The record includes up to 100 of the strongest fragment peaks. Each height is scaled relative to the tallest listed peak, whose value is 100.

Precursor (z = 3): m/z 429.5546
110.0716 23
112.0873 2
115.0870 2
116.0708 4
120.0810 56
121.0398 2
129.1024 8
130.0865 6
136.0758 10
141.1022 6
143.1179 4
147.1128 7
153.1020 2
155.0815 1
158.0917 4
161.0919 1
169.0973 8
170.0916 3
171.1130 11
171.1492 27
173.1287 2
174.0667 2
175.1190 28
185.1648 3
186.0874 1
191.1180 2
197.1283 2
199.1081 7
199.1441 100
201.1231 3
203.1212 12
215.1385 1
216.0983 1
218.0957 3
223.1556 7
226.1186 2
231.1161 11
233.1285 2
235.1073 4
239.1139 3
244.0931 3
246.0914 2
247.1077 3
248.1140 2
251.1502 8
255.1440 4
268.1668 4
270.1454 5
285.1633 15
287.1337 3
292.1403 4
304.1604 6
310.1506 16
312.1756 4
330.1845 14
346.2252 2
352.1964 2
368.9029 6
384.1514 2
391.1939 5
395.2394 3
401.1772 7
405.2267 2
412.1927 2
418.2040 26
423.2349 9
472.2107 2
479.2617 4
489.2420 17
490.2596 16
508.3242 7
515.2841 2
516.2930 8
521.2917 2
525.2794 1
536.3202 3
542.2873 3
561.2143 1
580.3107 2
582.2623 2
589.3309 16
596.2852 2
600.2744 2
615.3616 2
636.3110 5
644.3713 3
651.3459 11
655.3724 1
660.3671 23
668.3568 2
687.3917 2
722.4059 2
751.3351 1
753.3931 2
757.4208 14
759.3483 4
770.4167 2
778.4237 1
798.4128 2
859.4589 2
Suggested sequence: ATHLLDFANER
Est. probability: 99%
PTMs: none | Chemical formula: C56H87N17O18 | Theoretical neutral mass: 1285.6415 Da | Error: +0.4 ppm | Explained intensity: 35% | Bond coverage: 8 of 10 | Neutral mass: 1285.642 Da | Residues the ladder does not order: A1-H3
Peak annotations:
- 110.0716: Imm-H
- 112.0873: Imm-R-NH3
- 120.0810: Imm-F
- 155.0815: b2-H2O
- 158.0917: y1-NH3
- 175.1190: y1
- 287.1337: y2-NH3
- 292.1403: b3-H2O
- 304.1604: y2
- 310.1506: b3
- 352.1964: internal THL
- 395.2394: a4
- 401.1772: y3-NH3
- 405.2267: b4-H2O
- 418.2040: y3
- 423.2349: b4
- 472.2107: y4-NH3
- 479.2617: internal HLLD
- 489.2420: y4
- 508.3242: a5
- 536.3202: b5
- 636.3110: y5
- 651.3459: b6
- 751.3351: y6
- 770.4167: a7
- 798.4128: b7

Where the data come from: Species in the dataset: Spodoptera frugiperda and Trichoplusia ni. Experimental condition: strain: Sf21; material: cells; extract: tryptic peptides, high pH reversed-phase prefractionated; method: MaxQuant Andromeda peak list, HCD FTMS. The sample was digested using trypsin. Peaks come from MaxQuant's processed lists, in which most multiply charged fragments are given as 1+.